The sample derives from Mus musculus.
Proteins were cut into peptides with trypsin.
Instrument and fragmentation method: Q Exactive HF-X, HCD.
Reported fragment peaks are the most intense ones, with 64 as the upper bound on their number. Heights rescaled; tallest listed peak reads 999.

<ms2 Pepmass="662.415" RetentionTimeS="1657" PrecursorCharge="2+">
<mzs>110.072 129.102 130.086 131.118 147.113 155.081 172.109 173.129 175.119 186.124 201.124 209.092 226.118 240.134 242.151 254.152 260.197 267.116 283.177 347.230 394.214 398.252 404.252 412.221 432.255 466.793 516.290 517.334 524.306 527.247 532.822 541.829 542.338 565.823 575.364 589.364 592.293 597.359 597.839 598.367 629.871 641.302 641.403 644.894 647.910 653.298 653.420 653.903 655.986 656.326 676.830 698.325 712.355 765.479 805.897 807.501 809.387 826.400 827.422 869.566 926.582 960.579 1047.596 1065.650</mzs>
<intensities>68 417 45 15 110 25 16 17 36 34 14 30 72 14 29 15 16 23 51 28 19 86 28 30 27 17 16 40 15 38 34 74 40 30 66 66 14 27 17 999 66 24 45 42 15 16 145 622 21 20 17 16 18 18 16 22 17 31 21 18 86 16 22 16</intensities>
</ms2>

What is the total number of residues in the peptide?
Its length is 12 residues.

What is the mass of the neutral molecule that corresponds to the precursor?
By the relation M = (m/z − 1.00728) × 2, M is 1322.815 Da.

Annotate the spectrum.
y1 +K 147.11; y2 +I 260.20; y3 +S 347.23; y5 +GI 517.33; y8 +PVR 869.57; y9 +G 926.58; b2 +IQ 242.15; b3 +R 398.25; b7 807.50; b7²⁺ 404.25; b10²⁺ +GIS 532.82; b11²⁺ +I 589.36; y1-H2O 129.10; y1-NH3 130.09; y10-NH3 1065.65; y11-NH3²⁺ 597.36; b9-NH3 960.58; b10-NH3²⁺ 524.31; p-NH3²⁺ 653.90; int(GPV) 254.15

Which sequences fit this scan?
{"IQRGPVRGISIK": "near certain, 99%"}